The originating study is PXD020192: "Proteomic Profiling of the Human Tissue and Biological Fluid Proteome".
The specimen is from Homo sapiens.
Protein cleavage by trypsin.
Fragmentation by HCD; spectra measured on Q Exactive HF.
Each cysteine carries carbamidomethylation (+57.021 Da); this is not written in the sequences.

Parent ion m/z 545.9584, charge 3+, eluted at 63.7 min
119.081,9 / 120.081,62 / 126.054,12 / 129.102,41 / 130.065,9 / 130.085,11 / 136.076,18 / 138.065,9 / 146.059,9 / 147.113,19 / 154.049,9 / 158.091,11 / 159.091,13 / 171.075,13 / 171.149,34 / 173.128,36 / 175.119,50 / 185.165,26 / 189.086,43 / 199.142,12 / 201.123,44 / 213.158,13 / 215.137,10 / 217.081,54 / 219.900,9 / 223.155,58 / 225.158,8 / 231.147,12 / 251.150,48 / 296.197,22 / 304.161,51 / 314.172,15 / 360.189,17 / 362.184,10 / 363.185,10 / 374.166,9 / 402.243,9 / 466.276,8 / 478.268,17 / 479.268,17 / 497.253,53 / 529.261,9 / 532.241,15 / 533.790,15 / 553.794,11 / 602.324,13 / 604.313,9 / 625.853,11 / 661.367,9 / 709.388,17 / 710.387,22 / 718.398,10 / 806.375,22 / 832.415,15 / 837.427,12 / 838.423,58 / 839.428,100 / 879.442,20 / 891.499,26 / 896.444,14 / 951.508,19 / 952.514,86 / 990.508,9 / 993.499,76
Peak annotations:
* 129.102 = y1-H2O
* 130.085 = y1-NH3
* 136.076 = Imm-Y
* 147.113 = y1
* 189.086 = a2
* 217.081 = b2
* 466.276 = y3
* 497.253 = y8++
* 553.794 = y9++
* 710.387 = y12++
* 896.444 = y7
* 993.499 = y8
Leading candidate: SEISLLPSDIDRYK (confidence 0.90)
Calculated monoisotopic mass: 1634.8516 Da
Intensity explained: 24%
Bonds covered: 6 of 13
Protein match: Glycerol-3-phosphate dehydrogenase, mitochondrial (GPD2, P43304)
Residues: 616-629
Neutral mass: 1634.853 Da
Order taken from the database: S1-E2, I3-L5, S8-D11, R12-Y13